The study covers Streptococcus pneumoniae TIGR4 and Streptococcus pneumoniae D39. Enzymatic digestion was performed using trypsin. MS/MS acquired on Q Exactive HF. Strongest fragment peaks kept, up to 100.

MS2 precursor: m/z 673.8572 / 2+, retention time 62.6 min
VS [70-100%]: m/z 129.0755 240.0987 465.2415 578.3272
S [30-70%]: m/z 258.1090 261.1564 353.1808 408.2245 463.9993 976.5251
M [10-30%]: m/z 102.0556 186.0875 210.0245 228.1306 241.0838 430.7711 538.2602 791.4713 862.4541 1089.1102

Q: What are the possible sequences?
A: EQLNANVIGFGGK
Chance of being right: 0.99
Alternative assignments: -

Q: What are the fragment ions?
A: 261.16 -> y3 | 408.22 -> y4 | 465.24 -> y5 | 578.33 -> y6 | 976.53 -> y10 | 258.11 -> b2 | 240.10 -> b2-18 | 241.08 -> b2-17 | 353.18 -> b3-18 | 538.26 -> b5-18 | 102.06 -> a1 | 186.09 -> int(NA)